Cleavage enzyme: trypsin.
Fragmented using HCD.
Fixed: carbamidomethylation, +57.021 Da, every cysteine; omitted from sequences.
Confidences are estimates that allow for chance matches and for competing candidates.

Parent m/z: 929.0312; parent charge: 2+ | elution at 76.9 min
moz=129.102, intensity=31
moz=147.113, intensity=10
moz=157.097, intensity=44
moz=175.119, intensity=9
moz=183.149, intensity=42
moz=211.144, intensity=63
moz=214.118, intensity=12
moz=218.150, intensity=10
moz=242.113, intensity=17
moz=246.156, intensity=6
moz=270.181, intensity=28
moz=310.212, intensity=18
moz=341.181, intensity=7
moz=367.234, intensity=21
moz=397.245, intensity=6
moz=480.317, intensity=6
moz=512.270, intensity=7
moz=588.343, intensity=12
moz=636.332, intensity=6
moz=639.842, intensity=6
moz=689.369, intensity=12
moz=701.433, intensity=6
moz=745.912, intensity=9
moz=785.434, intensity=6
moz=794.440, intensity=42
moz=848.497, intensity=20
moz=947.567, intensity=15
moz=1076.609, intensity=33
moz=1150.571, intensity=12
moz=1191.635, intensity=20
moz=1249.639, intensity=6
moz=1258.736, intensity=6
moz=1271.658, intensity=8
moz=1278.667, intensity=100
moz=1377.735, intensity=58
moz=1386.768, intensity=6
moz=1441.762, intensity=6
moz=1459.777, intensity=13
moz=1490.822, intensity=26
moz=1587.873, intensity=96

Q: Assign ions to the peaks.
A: 147.113 (y1+ +K) | 218.150 (y2+ +A) | 588.343 (y5+ +RDV) | 701.433 (y6+ +I) | 848.497 (y7+ +F) | 947.567 (y8+ +V) | 1076.609 (y9+ +E) | 1191.635 (y10+ +D) | 1278.667 (y11+ +S) | 639.842 (y11++) | 1377.735 (y12+ +V) | 689.369 (y12++) | 1490.822 (y13+ +L) | 745.912 (y13++) | 1587.873 (y14+ +P) | 794.440 (y14++) | 157.097 (b1+ +(carb)-L) | 270.181 (b2+ +L) | 367.234 (b3+ +P) | 480.317 (b4+ +L) | 785.434 (y14-H2O++) | 129.102 (a1+) | 183.149 (internal LP-CO) | 211.144 (internal LP) | 310.212 (internal PLV) | 397.245 (internal PLVS) | 512.270 (internal PLVSD)

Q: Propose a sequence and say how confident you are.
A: (carb)-LLPLVSDEVFIRDVAK (prob. 99%)

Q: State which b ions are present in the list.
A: b1, b2, b3 and b4.